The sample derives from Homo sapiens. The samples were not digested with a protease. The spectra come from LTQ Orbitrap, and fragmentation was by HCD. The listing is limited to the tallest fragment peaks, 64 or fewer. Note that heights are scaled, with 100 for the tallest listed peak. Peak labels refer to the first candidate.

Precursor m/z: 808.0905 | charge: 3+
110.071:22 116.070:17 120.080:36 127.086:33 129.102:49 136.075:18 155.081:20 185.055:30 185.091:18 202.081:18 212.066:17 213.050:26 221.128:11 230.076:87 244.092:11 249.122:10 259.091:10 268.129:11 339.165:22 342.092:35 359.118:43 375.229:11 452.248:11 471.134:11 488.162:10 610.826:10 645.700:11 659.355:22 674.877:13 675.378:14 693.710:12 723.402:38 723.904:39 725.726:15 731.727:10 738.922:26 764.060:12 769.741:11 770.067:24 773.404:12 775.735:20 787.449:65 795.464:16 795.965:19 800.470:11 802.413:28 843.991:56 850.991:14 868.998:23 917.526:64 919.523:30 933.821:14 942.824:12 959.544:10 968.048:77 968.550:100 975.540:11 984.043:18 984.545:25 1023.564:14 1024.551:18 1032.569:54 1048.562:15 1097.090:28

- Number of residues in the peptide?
  19 residues.

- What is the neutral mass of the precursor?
  It comes to 2421.250 Da, via (m/z − 1.00728) × 3.

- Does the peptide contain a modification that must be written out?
  None to report.

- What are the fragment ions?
  * 116.070 = y(1) +P
* 375.229 = y(6) 2+
* 659.355 = y(10) 2+
* 723.402 = y(11) 2+ +K
* 787.449 = y(12) 2+ +K
* 843.991 = y(13) 2+ +L
* 917.526 = y(14) 2+ +F
* 968.048 = y(15) 2+ +T
* 1032.569 = y(16) 2+ +E
* 1097.090 = y(17) 2+ +E
* 731.727 = y(17) 3+
* 769.741 = y(18) 3+ +N
* 230.076 = b(2) +DN
* 359.118 = b(3) +E
* 488.162 = b(4) +E
* 959.544 = y(15)-NH3 2+
* 212.066 = b(2)-H2O
* 213.050 = b(2)-NH3
* 342.092 = b(3)-NH3
* 471.134 = b(4)-NH3
* 202.081 = a(2)
* 802.413 = precursor-NH3 3+
* 221.128 = int(TF-CO)
* 244.092 = int(NE)
* 249.122 = int(TF)
* 259.091 = int(EE)
* 110.071 = H immonium
* 120.080 = F immonium
* 136.075 = Y immonium
* 723.904 = y(11) 2+ isotope
* 968.550 = y(15) 2+ isotope

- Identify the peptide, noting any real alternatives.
  1. DNEETFLKKYLYEIARRHP [near certain]